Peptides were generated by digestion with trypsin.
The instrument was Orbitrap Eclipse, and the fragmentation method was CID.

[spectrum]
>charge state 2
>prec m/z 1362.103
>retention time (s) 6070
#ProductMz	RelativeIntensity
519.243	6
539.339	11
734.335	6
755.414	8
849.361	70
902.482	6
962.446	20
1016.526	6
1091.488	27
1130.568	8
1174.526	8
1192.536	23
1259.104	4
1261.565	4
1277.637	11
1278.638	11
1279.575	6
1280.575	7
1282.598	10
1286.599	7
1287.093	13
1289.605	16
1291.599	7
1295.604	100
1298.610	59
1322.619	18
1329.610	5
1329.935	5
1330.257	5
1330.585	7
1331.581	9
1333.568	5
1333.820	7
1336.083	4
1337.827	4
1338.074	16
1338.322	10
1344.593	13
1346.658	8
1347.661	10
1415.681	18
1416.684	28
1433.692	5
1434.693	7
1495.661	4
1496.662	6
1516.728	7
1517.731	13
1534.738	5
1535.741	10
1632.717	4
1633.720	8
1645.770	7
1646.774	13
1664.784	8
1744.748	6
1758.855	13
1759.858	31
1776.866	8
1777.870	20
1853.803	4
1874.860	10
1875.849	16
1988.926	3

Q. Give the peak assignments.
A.
| m/z | ion |
|---|---|
| 539.339 | y(2) +YK[TMT6plex] |
| 755.414 | y(4) +SE |
| 902.482 | y(5) +F |
| 1016.526 | y(6) +N |
| 1130.568 | y(7) +N |
| 1277.637 | y(8) +F |
| 1632.717 | y(11) +TSS[Phospho] |
| 519.243 | b(2) +[TMT6plex]-C[Carbamidomethyl]E |
| 734.335 | b(4) +TN |
| 849.361 | b(5) +D |
| 962.446 | b(6) +I |
| 1091.488 | b(7) +E |
| 1192.536 | b(8) +T |
| 1279.575 | b(9) +S |
| 1346.658 | y(9)-98 |
| 1433.692 | y(10)-98 |
| 1534.738 | y(11)-98 |
| 1776.866 | y(13)-98 |
| 1174.526 | b(8)-18 |
| 1261.565 | b(9)-18 |
| 1495.661 | b(11)-98 |
| 1278.638 | y(8) iso1 |
| 1280.575 | b(9) iso1 |
| 1347.661 | y(9)-98 iso1 |
| 1434.693 | y(10)-98 iso1 |
| 1496.662 | b(11)-98 iso1 |
| 1633.720 | y(11) iso1 |

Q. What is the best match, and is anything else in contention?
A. [TMT6plex]-C[Carbamidomethyl]ETNDIETSS[Phospho]FNNFSEYK[TMT6plex]
P(correct): 95%

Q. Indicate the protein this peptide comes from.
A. Uncharacterized protein (PF3D7_1318700, Q8IEC9), residues 692 to 709.

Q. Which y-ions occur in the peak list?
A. y2, y4, y5, y6, y7, y8 and y11.